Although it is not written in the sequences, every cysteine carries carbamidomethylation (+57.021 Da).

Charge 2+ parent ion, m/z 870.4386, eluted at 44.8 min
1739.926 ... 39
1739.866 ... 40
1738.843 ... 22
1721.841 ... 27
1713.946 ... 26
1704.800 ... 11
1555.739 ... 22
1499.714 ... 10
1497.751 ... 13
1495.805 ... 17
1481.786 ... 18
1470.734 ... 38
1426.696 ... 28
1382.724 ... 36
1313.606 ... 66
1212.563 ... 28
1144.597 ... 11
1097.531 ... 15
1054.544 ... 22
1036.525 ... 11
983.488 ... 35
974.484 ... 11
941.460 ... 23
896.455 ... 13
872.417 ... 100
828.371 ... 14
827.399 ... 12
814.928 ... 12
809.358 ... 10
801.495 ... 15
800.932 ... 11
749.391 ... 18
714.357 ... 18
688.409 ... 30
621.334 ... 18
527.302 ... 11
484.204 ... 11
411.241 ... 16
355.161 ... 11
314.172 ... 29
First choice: ALEITDNSFQDM(ox)VLK (confidence 0.99)
PTMs: oxidation on M12
Elemental formula: C75H122N18O27S
Error: +10.3 ppm
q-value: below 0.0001
From protein: Thioredoxin (trxA, A0A3M7L998)
Precursor neutral mass: 1738.863 Da
What each peak is: 621.334 y5, 749.391 y6, 896.455 y7, 983.488 y8, 1097.531 y9, 1212.563 y10, 1313.606 y11, 1426.696 y12, 1555.739 y13, 314.172 b3, 1739.866 p

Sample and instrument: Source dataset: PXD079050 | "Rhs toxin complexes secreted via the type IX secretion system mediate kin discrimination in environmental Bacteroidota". Taxon: Chryseobacterium nematophagum. Experimental condition: material: culture supernatant (secreted proteins); time: overnight culture; extract: TCA precipitation. Digestion protease: trypsin. Mass spectrometer used: timsTOF HT.